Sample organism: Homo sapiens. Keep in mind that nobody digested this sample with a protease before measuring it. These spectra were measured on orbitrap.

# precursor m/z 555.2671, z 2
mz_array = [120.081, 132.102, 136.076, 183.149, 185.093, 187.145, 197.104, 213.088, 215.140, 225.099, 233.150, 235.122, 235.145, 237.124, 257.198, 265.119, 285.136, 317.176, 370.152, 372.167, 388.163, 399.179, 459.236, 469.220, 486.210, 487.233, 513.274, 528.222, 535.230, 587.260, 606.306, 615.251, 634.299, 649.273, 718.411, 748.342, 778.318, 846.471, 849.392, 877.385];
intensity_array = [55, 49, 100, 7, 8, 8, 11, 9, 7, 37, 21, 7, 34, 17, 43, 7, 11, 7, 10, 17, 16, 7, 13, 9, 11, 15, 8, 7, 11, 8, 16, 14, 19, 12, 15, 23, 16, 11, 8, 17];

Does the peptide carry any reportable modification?
No, none.

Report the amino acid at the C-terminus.
Leucine or isoleucine, written L/I.

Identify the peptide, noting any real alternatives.
1. VYSHFNETL (0.99)

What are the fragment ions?
132.102 (y1), 233.150 (y2), 487.233 (b4), 634.299 (b5), 748.342 (b6), 877.385 (b7), 215.140 (y2-18), 469.220 (b4-18), 235.145 (a2), 459.236 (a4), 606.306 (a5), 849.392 (a7), 197.104 (int(SH-28)), 225.099 (int(SH)), 285.136 (int(HF)), 370.152 (int(YSH-18)), 372.167 (int(SHF)), 388.163 (int(YSH)), 399.179 (int(HFN)), 486.210 (int(SHFN)), 528.222 (int(HFNE)), 535.230 (int(YSHF)), 120.081 (imm. F), 136.076 (imm. Y)

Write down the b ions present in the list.
b4, b5, b6 and b7.